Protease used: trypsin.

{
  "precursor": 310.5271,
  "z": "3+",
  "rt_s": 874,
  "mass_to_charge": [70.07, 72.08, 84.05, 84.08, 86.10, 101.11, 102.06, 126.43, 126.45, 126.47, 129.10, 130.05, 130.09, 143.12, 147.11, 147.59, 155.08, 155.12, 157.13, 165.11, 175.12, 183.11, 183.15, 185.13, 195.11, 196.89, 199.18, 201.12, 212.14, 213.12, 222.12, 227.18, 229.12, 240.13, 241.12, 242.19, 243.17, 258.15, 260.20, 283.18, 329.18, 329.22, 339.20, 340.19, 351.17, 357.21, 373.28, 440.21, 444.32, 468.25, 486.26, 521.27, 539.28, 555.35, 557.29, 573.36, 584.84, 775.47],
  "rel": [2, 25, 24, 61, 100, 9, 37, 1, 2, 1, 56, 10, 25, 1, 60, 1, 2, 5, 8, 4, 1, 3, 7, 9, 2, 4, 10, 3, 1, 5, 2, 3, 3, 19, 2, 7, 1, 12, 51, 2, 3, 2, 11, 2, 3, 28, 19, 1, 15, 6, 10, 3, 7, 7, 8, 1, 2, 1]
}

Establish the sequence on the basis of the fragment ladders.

The precursor sits at m/z 310.5271 with charge 3+, so the neutral mass is 928.559 Da.

y ions read from the C-terminal end; the starting point is water plus a proton (19.018):
y1 147.11: +128.09 = K
y2 260.20: +113.09 = L/I
y3 373.28: +113.08 = L/I
y4 444.32: +71.04 = A
y5 573.36: +129.04 = E
Between the last y ion and the whole peptide (MH+): 356.21 = a gap, not read here

Beginning at a proton (1.007), read the b ions from the N-terminus:
b2 258.15: +257.14 = a gap that may be E + K, or R + T (this step gives no order)
b3 357.21: +99.06 = V
b4 486.26: +129.05 = E
b5 557.29: +71.03 = A
Delta (MH+ - H2O - last b): 354.27 = a gap, not read here

These singly charged ions give only part of the sequence: [257.14 Da]VEALLK. I and L are not distinguished.

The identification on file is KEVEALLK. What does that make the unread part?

257.14: KE, 257.138 by calculation
Its calculated mass is 928.559 Da, and the precursor gives 928.559.

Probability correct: 99%
Matched peaks: V immonium = 72.08, E-H2O immonium = 84.05, K-NH3 immonium = 84.08, L/I immonium = 86.10, a1 = 101.11, E immonium = 102.06, y1-H2O = 129.10, y1-NH3 = 130.09, y1 = 147.11, AL-CO internal = 157.13, AL internal = 185.13, LL-CO internal = 199.18, EV-CO internal = 201.12, LL internal = 227.18, EV internal = 229.12, b2-H2O = 240.13, b2-NH3 = 241.12, y2-H2O = 242.19, y2-NH3 = 243.17, b2 = 258.15, y2 = 260.20, a3 = 329.22, b3-H2O = 339.20, b3-NH3 = 340.19, b3 = 357.21, y3 = 373.28, y4 = 444.32, b4-H2O = 468.25, b4 = 486.26, b5-H2O = 539.28, y5-H2O = 555.35, b5 = 557.29, y5 = 573.36